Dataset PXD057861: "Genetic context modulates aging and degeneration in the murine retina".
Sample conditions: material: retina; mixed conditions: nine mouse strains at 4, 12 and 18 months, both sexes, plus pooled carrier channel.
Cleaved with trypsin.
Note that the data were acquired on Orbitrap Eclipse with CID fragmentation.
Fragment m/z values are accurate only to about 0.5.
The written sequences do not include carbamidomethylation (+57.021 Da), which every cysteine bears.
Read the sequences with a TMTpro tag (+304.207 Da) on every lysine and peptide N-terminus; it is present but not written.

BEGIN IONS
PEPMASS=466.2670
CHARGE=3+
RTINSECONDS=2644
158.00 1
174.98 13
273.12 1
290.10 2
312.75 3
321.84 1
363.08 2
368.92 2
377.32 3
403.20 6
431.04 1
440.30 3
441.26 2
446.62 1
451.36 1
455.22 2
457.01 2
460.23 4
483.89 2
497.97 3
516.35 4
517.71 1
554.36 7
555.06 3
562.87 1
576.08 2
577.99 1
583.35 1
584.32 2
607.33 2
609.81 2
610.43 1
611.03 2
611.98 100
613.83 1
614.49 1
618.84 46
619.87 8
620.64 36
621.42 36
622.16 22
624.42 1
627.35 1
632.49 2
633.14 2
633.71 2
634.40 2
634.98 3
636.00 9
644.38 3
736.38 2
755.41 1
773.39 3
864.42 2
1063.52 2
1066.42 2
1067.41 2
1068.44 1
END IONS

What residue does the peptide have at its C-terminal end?
That is arginine (R).

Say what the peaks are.
y(1) 174.98, y(3) 403.20, y(4) 516.35, y(5) 644.38, y(6) 773.39, b(2)²⁺ 312.75, b(3)²⁺ 377.32, b(5)²⁺ 497.97, b(6)²⁺ 554.36, b(7)²⁺ 611.98, b(3)-NH3 736.38, a(1) 440.30, prec-H2O³⁺ 460.23

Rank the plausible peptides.
YREQLLDR
Assignment confidence: firm

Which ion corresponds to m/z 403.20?
The annotation at m/z 403.20 is y(3), which stands for the last 3 residues (LDR), charge 1+.

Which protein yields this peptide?
Charged multivesicular body protein 6 (Chmp6, P0C0A3), residues 69 to 76.